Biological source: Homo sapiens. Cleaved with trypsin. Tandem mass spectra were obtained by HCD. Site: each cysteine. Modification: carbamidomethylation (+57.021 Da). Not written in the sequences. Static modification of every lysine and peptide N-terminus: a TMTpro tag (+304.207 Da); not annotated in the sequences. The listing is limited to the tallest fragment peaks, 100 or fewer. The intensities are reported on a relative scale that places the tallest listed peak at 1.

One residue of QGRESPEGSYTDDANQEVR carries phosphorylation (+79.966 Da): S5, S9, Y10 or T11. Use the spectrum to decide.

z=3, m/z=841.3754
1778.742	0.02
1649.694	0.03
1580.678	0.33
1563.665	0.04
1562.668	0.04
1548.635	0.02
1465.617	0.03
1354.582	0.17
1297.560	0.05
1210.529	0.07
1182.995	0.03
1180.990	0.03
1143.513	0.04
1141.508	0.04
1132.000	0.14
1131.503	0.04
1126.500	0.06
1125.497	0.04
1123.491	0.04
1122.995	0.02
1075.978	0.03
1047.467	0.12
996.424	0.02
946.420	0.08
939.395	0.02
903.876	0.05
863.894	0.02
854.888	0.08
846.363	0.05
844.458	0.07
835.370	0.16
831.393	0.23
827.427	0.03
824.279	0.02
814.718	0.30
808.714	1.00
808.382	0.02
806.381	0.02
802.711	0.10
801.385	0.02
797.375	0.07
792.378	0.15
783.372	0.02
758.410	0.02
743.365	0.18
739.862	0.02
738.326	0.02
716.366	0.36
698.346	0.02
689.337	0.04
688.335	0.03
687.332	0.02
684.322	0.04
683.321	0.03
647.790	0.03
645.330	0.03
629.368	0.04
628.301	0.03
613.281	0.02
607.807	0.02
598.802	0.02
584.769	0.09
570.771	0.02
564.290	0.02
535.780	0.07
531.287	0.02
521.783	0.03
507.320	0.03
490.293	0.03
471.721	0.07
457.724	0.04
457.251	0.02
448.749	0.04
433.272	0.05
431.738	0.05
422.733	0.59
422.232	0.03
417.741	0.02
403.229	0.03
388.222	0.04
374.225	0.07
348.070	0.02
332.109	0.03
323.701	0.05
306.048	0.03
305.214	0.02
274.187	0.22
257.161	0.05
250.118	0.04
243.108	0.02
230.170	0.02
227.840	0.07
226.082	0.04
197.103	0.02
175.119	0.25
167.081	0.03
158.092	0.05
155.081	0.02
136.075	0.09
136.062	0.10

Assigned site S5: QGRES[+79.9663]PEGSYTDDANQEVR. It is S5, and not S9, that fits b7++ at 584.769, y12 at 1354.582 and y14 at 1580.678. When tested against b7++ at 584.769, y12 at 1354.582 and y14 at 1580.678, the placement at S5 holds and the placement at Y10 does not. The modification must be on S5, not on T11, to fit y9 at 1047.467, y12 at 1354.582 and y14 at 1580.678.

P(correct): 99%
Explained peaks: 136.075 (Imm-Y); 158.092 (y1-NH3); 175.119 (y1); 243.108 (internal NQ); 257.161 (y2-NH3); 274.187 (y2); 305.214 (whole tag); 323.701 (b3++); 332.109 (internal TDD); 388.222 (b4++); 403.229 (y3); 422.733 (b5-H3PO4++); 433.272 (b1); 471.721 (b5++); 490.293 (b2); 531.287 (y4); 535.780 (b7-H3PO4++); 564.290 (b8-H3PO4++); 584.769 (b7++); 607.807 (b9-H3PO4++); 613.281 (b8++); 628.301 (y5-NH3); 629.368 (b3-NH3); 645.330 (y5); 647.790 (b9-H2O++); 689.337 (b10-H3PO4++); 716.366 (y6); 738.326 (b10++); 739.862 (b11-H3PO4++); 758.410 (b4-NH3); 797.375 (b12-H3PO4++); 808.714 (prec-H3PO4+++); 831.393 (y7); 835.370 (prec-H2O+++); 844.458 (b5-H3PO4); 846.363 (b12++); 854.888 (b13-H3PO4++); 903.876 (b13++); 939.395 (b14++); 946.420 (y8); 996.424 (b15++); 1047.467 (y9); 1075.978 (b17-H3PO4++); 1210.529 (y10); 1297.560 (y11); 1354.582 (y12); 1465.617 (y13-H2O); 1562.668 (y14-H2O); 1563.665 (y14-NH3); 1580.678 (y14); 1649.694 (y15-H3PO4); 1778.742 (y16-H3PO4)